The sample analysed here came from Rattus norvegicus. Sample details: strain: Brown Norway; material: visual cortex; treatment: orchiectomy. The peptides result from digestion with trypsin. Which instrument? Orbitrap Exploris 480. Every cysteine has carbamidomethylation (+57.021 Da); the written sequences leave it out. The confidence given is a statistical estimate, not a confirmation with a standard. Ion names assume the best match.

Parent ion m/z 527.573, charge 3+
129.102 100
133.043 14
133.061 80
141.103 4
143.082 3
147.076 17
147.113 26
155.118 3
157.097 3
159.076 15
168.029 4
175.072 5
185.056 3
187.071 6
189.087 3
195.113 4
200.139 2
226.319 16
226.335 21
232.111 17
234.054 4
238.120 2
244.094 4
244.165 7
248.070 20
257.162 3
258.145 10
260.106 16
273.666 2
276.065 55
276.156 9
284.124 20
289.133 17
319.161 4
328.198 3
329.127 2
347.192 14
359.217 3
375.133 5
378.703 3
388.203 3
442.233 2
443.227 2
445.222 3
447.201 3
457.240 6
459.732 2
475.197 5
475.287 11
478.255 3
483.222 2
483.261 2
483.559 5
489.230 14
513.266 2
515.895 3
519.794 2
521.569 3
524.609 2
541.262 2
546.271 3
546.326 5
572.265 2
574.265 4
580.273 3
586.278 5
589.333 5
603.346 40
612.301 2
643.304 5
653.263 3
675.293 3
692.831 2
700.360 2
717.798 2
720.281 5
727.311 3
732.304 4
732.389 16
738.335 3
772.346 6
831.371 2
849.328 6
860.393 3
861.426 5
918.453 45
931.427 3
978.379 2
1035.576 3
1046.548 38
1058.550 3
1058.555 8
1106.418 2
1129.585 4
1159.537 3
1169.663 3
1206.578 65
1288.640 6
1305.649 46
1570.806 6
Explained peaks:
147.113: y1 +K
276.156: y2 +E
347.192: y3 +A
475.287: y4 +K
546.326: y5 +A
273.666: y5++
603.346: y6 +G
732.389: y7 +E
861.426: y8 +E
918.453: y9 +G
459.732: y9++
1046.548: y10 +K
1206.578: y11 +C
1305.649: y12 +V
489.230: y13+++ +C
276.065: b2 +DC
375.133: b3 +V
720.281: b6 +CKG
849.328: b7 +E
1106.418: b10 +EGA
717.798: b13++ +KAE
129.102: y1-H2O
258.145: y2-H2O
248.070: a2
521.569: p-H2O+++
159.076: GE-CO internal
187.071: GE internal
200.139: AK internal
232.111: CV-CO internal
257.162: GAK internal
260.106: CV internal
289.133: CK internal
328.198: GAKA internal
388.203: VCK internal
445.222: VCKG internal
475.197: CKGE internal
133.043: immonium C(cam)
Interpretation: DCVCKGEEGAKAEK - 0.99
Modified residues: only the fixed ones
Calculated monoisotopic mass: 1579.6970 Da
Intensity explained: 65%
Backbone bonds with an ion: 13 of 13
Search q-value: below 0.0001
From protein: Metallothionein-3 (Mt3, P37361)
Neutral mass: 1579.697 Da
Residues the ladder does not order: none